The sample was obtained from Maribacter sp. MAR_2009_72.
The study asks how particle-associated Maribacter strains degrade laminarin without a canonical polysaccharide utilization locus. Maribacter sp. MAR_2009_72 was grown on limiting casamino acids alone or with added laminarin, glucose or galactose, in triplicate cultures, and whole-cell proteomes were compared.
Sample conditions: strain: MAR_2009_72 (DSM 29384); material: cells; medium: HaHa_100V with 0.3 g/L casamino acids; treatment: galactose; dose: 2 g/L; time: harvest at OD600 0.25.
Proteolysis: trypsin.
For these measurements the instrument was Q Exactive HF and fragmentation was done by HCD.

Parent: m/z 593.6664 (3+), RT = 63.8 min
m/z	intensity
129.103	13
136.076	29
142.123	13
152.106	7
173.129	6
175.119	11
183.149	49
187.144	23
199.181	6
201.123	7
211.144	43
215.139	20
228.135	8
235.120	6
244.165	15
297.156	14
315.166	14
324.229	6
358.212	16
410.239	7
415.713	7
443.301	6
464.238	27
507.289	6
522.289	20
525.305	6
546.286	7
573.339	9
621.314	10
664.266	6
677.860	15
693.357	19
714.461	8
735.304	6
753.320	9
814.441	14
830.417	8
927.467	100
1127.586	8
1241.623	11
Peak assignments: 175.119 [y1] | 546.286 [y4] | 693.357 [y5] | 830.417 [y6] | 415.713 [y6^2] | 927.467 [y7] | 464.238 [y7^2] | 1127.586 [y9] | 1241.623 [y10] | 621.314 [y10^2] | 677.860 [y11^2] | 522.289 [y13^3] | 215.139 [b2] | 187.144 [a2] | 173.129 [SI-CO internal] | 183.149 [PL-CO internal] | 201.123 [SI internal] | 211.144 [PL internal] | 228.135 [IN internal] | 235.120 [PH internal] | 297.156 [INS-H2O internal] | 315.166 [INS internal] | 324.229 [PLI internal] | 525.305 [PLINS internal]
Possible sequences:
1. LTPLINSIPHFEIER	99%
PTMs: none | Molecular formula: C82H131N21O23 | Mass error: +2.6 ppm | Observed mass: 1777.977 Da | Order not shown by the fragments: L1-T2, P3-L4, S7-I8, E12-E14